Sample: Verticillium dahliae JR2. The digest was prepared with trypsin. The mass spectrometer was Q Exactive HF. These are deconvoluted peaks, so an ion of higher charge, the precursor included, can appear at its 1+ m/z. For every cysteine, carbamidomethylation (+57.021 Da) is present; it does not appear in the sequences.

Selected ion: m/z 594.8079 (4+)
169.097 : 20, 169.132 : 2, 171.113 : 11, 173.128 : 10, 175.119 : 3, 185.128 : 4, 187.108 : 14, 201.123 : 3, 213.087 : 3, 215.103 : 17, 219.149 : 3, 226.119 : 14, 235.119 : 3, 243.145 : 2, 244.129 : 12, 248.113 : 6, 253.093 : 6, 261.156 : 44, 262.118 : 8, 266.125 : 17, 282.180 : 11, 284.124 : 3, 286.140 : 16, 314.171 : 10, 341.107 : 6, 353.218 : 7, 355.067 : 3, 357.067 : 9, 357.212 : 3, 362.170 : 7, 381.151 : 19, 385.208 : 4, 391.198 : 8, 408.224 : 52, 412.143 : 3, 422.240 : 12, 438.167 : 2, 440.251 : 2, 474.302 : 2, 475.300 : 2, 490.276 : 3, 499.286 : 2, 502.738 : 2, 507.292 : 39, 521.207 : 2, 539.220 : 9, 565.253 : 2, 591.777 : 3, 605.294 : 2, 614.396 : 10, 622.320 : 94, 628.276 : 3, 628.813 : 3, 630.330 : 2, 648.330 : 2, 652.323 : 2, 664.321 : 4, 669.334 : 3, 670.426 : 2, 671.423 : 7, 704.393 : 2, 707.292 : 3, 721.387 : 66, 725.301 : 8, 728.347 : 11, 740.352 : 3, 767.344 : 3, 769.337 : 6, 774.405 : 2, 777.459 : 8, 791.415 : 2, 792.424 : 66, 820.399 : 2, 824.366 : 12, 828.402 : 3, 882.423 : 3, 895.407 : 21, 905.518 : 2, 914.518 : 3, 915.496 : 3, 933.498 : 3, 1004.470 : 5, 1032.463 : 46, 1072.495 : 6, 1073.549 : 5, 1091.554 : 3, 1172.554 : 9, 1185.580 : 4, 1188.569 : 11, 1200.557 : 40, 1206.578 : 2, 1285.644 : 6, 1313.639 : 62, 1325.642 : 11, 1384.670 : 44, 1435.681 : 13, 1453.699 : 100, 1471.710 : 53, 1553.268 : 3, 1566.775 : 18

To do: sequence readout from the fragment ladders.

Charge 4+ and m/z 594.8079 put the neutral mass of the precursor at 2375.202 Da.

Beginning at water plus a proton (19.018), read the y ions from the C-terminus:
y2 261.156: +242.138 = a gap that fits E + L/I, or K + N (order open)
y3 408.224: +147.068 = F
y4 507.292: +99.068 = V
y5 622.320: +115.028 = D
y6 721.387: +99.067 = V
y7 792.424: +71.037 = A
y8 905.518: +113.094 = L/I
Remaining mass between the last y ion and MH+: 1470.69 = an unresolved gap

b ladder as read from the N-terminus, with a proton (1.007) as the base:
b(n) 266.125: +265.118 = a gap that fits H + Q (order open)
b(n) 381.151: +115.026 = D
b(n) 539.220: +158.069 = a gap that fits A + S, or G + T (order open)
b(n) 725.301: +186.081 = W
b(n) 824.366: +99.065 = V
b(n) 895.407: +71.041 = A
b(n) 1032.463: +137.056 = H
b(n) 1200.557: +168.094 = a gap that fits A + P (order open)
b(n) 1313.639: +113.082 = L/I
b(n) 1384.670: +71.031 = A
b(n) 1471.710: +87.040 = S

From these steps alone: [265.118 Da]D[158.069 Da]WVAH[168.094 Da]LASLAVDVF[242.138 Da]. Mass does not tell L from I, so L stands for either.

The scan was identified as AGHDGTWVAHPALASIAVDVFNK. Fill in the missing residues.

Gap 265.118 -> AGH (265.117)
Gap 158.069 -> GT (158.069)
Gap 168.094 -> PA (168.090)
Gap 242.138 -> NK (242.138)
The peptide's calculated mass is 2375.202 Da.

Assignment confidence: near certain
Matched peaks: 1453.70 [b15-H2O], 622.32 [y5], 721.39 [y6], 792.42 [y7], 1313.64 [b13], 1471.71 [b15], 408.22 [y3], 1032.46 [b10], 1384.67 [b14], 261.16 [y2], 1200.56 [b12], 507.29 [y4], 895.41 [b9], 169.10 [int(PA)], 381.15 [b4], 1566.78 [b16-H2O], 266.13 [b3], 215.10 [int(VD)], 286.14 [int(AVD)], 187.11 [int(VD-CO)], 244.13 [y2-NH3], 824.37 [b8], 171.11 [int(VA)], 282.18 [int(PAL)], 173.13 [int(SI-CO)], 314.17 [int(VDV)], 1172.55 [a12], 539.22 [b6], 391.20 [y3-NH3], 262.12 [int(FN)], 725.30 [b7], 353.22 [int(PALA)], 362.17 [int(DVF)], 248.11 [b3-H2O], 253.09 [int(HD)], 1285.64 [a13], 1004.47 [a10], 385.21 [int(AVDV)], 185.13 [int(AL)], 201.12 [int(SI)], 591.78 [b12-H2O 2+], 707.29 [b7-H2O], 235.12 [int(HP)], 605.29 [y5-NH3], 521.21 [b6-H2O], 905.52 [y8], 440.25 [int(PALAS)], 243.15 [y2-H2O]